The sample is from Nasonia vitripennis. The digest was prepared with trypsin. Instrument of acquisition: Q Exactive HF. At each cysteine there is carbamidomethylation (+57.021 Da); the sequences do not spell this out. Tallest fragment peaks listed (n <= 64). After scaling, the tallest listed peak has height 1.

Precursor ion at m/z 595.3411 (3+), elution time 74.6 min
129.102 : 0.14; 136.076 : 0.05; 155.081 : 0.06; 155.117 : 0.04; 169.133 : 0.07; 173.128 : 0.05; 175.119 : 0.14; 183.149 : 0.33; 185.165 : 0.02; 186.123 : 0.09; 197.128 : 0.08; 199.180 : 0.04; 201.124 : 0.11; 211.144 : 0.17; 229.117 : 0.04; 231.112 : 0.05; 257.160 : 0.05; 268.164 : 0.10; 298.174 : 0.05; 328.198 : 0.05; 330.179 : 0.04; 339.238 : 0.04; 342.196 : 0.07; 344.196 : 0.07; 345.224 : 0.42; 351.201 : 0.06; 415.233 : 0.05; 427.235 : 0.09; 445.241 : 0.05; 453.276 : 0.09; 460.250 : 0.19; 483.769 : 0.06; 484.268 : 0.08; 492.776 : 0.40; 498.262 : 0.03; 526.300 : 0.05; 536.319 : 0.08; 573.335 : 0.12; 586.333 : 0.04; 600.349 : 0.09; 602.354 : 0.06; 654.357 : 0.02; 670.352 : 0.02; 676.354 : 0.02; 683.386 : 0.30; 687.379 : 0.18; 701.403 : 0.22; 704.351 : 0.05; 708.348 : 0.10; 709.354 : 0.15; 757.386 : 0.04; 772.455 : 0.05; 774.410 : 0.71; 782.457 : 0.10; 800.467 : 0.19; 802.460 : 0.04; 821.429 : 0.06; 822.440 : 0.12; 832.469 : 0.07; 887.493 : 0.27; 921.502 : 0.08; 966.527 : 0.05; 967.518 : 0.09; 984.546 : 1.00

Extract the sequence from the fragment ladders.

The 3+ precursor ion, m/z 595.3411, has neutral mass 1783.001 Da.

y series read C-terminus first; origin at water plus a proton (19.018):
y1 175.119: +156.101 = R
y3 345.224: +170.105 = possibly A + V, or G + L/I (order not shown)
y4 460.250: +115.026 = D
y5 573.335: +113.085 = L/I
y6 687.379: +114.044 = N
y7 774.410: +87.031 = S
y8 887.493: +113.083 = L/I
y9 984.546: +97.053 = P
Spacing between the final y ion and MH+: 799.46 = an unassigned stretch

b series, reading in from the N-terminus, initial value a proton (1.007):
b2 186.123: +185.116 = possibly G + K (order not shown)
b3 257.160: +71.037 = A
b5 453.276: +196.116 = possibly P + V (order not shown)
b6 600.349: +147.073 = F
b7 701.403: +101.054 = T
b8 800.467: +99.064 = V

Result: <185.116>A<196.116>FTVPLSNLD<170.105>R, incomplete where a mass is shown. L is written for L/I.

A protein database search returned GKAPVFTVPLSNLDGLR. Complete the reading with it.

185.116: GK, 185.116 by calculation
196.116: PV, 196.121 by calculation
170.105: GL, 170.106 by calculation
Its calculated mass is 1782.999 Da, and the precursor gives 1783.001.

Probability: 99%
Annotation:
  169.13 internal PV-CO
  173.13 internal TV-CO
  175.12 y1+
  183.15 internal PL-CO
  186.12 b2+
  197.13 internal PV
  201.12 internal TV
  211.14 internal PL
  229.12 internal LD
  257.16 b3+
  268.16 internal APV
  298.17 internal TVP
  328.20 y3-NH3+
  342.20 b7-H2O++
  344.20 y6++
  345.22 y3+
  351.20 b7++
  415.23 internal APVF
  445.24 internal PVFT
  453.28 b5+
  460.25 y4+
  483.77 y9-H2O++
  484.27 y9-NH3++
  492.78 y9++
  573.34 y5+
  600.35 b6+
  670.35 y6-NH3+
  683.39 b7-H2O+
  687.38 y6+
  701.40 b7+
  757.39 y7-NH3+
  774.41 y7+
  782.46 b8-H2O+
  800.47 b8+
  887.49 y8+
  966.53 y9-H2O+
  967.52 y9-NH3+
  984.55 y9+